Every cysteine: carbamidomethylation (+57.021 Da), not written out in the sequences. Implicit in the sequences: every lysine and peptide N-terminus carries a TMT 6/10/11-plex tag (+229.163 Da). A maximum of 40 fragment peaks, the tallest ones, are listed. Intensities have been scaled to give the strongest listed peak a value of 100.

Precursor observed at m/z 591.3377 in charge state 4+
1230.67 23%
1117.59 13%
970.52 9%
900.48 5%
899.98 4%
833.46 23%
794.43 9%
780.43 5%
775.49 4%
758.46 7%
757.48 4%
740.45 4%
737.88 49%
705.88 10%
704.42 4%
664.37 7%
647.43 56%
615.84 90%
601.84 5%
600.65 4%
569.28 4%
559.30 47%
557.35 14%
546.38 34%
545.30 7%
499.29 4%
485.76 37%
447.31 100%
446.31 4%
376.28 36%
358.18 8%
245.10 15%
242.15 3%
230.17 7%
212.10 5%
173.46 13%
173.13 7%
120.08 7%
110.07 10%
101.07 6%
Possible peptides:
#1 VLDFEHFLPM[Oxidation]LQTVAK: 0.99
Mods: oxidation on M10
Elemental formula: C105[13C]8H178N22[15N]2O28S
Monoisotopic mass: 2361.3172 Da
Mass error: +1.9 ppm
Intensity explained: 90%
Backbone bonds with an ion: 13 of 15
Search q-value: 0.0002
Source protein: Myosin light polypeptide 6 (MYL6, P60660)
Residues: 64-79
Taxon: Homo sapiens
Assignments: immonium Q = 101.07, immonium H = 110.07, immonium F = 120.08, whole tag = 230.17, int LQ = 242.15, int PM[Oxidation] = 245.10, int LPM[Oxidation] = 358.18, y1 = 376.28, y2 = 447.31, b6(2+) = 485.76, y3 = 546.38, b3 = 557.35, b7(2+) = 559.30, b8(2+) = 615.84, y4 = 647.43, b9(2+) = 664.37, b4 = 704.42, b10(2+) = 737.88, y5-18 = 757.48, y5-17 = 758.46, y5 = 775.49, b11(2+) = 794.43, b5 = 833.46, b13-18(2+) = 899.98, b13-18(2+) iso1 = 900.48, b6 = 970.52, b7 = 1117.59, b8 = 1230.67

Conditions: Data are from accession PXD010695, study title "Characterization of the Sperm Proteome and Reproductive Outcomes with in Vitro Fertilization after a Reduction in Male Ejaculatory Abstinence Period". The biological material was derived from Homo sapiens. Experimental condition: material: sperm from semen; clinical group: normal. Digestion protease: trypsin. Instrument used: Orbitrap Fusion. Fragmentation used: HCD.